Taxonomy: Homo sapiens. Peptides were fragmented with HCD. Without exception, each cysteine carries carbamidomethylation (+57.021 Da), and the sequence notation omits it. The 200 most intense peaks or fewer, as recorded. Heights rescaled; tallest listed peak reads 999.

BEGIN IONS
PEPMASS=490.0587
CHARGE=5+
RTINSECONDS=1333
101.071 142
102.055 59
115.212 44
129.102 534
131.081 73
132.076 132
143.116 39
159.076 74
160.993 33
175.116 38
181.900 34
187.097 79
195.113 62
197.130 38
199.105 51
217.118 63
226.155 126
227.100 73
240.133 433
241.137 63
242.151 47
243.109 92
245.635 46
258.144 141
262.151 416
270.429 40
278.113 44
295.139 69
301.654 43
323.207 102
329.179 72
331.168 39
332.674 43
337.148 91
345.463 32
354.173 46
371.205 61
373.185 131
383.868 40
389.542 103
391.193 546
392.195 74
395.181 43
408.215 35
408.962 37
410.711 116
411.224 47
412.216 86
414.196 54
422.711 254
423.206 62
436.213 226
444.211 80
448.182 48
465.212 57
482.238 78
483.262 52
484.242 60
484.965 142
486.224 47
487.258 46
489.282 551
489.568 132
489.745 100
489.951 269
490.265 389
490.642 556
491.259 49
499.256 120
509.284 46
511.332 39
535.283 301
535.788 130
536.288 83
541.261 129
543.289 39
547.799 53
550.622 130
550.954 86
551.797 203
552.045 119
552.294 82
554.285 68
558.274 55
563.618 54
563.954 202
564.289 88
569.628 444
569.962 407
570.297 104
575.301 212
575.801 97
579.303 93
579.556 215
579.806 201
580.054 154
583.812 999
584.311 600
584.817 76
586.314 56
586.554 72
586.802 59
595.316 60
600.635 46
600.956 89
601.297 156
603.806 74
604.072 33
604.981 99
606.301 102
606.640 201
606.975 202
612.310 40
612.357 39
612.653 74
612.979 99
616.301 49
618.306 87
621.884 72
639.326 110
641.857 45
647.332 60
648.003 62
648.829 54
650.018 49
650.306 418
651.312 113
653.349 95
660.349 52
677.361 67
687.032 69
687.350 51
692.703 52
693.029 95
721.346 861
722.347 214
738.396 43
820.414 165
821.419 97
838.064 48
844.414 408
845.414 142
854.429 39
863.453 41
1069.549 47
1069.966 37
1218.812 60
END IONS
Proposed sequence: NQKQLQGPEKEPPKPEQVESR, firm
Modified residues: none | Chemical formula: C104H172N32O36 | Monoisotopic mass: 2445.2612 Da | Backbone bonds with an ion: 13 of 20 | From protein: Perilipin-3 (PLIN3, O60664) | Taxon: Homo sapiens | Order taken from the database: N1-Q2, P8-E11, P13-K14, P15-Q17
Ion assignments: {"101.071": "immonium Q", "102.055": "immonium E", "175.116": "y1", "187.097": "y3-H2O^2", "243.109": "b2", "245.635": "y4^2", "262.151": "y2", "323.207": "int PPK", "354.173": "b3-NH3", "371.205": "b3", "373.185": "y3-H2O", "389.542": "y10^3", "391.193": "y3", "392.195": "y3 13C", "412.216": "int GPEK", "414.196": "y7-NH3^2", "422.711": "y7^2", "444.211": "int QVES", "482.238": "b4-NH3", "484.242": "int PEKE", "499.256": "b4", "535.283": "y9^2", "535.788": "y9^2 13C", "536.288": "y9^2 13C2", "550.622": "y14^3", "550.954": "y14^3 13C", "569.628": "y15^3", "569.962": "y15^3 13C", "570.297": "y15^3 13C2", "575.301": "y10-NH3^2", "575.801": "y10-NH3^2 13C", "583.812": "y10^2", "584.311": "y10^2 13C", "584.817": "y10^2 13C2", "595.316": "b5-NH3", "601.297": "y5-NH3", "612.310": "y16^3", "612.357": "b5", "639.326": "y11-H2O^2", "650.018": "y17^3", "677.361": "int PPKPEQ", "692.703": "y18^3", "844.414": "y7", "845.414": "y7 13C", "1069.549": "y9"}